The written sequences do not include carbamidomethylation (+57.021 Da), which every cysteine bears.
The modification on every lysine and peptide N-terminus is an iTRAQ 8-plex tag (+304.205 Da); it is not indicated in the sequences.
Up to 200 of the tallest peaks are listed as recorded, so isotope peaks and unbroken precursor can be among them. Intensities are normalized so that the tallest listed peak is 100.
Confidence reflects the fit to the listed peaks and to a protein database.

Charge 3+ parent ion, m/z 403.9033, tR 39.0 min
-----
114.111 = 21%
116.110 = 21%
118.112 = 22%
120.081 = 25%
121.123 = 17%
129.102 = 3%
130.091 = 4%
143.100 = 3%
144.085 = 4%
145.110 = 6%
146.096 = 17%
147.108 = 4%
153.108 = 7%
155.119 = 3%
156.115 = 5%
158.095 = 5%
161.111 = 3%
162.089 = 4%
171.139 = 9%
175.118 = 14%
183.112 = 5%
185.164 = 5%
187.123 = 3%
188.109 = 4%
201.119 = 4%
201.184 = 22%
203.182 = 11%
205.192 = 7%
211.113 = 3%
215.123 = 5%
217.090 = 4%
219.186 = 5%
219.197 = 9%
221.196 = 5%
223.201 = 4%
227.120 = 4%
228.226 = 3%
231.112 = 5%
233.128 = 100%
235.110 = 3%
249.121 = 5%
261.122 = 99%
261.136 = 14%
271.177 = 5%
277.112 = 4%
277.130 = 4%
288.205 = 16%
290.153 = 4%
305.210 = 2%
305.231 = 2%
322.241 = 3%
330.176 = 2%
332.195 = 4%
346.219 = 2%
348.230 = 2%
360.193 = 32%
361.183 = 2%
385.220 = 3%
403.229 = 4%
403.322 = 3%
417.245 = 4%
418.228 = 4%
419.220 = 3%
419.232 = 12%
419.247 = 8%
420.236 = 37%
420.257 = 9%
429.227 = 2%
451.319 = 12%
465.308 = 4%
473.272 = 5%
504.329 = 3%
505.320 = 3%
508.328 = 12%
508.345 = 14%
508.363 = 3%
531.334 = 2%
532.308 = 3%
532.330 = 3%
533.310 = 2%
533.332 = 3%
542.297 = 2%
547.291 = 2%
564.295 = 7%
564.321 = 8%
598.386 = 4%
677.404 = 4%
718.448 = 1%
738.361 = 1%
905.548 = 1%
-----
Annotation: 175.118 [y1 +R]; 288.205 [y2 +L]; 417.245 [y3 +E]; 564.321 [y4 +F]; 677.404 [y5 +I]; 420.236 [b1 +D]; 158.095 [y1-NH3]; 271.177 [y2-NH3]; 547.291 [y4-NH3]; 505.320 [a2]; 114.111 [reporter ion]; 116.110 [reporter ion]; 118.112 [reporter ion]
Hits:
#1 DIIFELR	80%
#2 DLLFEIR	5%

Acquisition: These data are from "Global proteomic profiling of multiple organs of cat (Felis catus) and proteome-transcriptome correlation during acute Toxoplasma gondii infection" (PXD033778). Sample source (organism): Felis catus. Sample conditions: time: 7 days post-infection. Enzyme: trypsin. Instrument: TripleTOF 5600.